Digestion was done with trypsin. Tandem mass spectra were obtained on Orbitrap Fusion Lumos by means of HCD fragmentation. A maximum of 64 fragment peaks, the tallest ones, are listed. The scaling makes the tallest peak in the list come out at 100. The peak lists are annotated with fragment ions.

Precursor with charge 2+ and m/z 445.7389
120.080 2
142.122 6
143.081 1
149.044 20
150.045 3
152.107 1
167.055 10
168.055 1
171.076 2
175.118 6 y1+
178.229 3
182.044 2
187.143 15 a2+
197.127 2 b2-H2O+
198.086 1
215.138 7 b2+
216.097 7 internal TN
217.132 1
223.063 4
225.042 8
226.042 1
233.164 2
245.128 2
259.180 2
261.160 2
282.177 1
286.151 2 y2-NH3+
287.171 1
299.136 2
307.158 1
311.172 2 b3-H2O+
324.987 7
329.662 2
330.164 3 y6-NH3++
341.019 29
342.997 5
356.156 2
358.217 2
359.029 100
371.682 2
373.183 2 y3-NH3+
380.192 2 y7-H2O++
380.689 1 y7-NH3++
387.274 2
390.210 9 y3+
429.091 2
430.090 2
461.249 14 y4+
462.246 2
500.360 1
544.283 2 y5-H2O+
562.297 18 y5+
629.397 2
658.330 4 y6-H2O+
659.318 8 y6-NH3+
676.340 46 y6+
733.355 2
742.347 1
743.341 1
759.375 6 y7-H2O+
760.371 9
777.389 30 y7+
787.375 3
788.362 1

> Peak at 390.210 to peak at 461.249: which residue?
Taking the difference yields 71.039, in agreement with alanine (A), residue mass 71.037.

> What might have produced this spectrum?
ITNTASQR
Estimated probability: 0.99

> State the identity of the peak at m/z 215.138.
For m/z 215.138, the assignment is b2+: the first 2 residues (IT), charge 1+.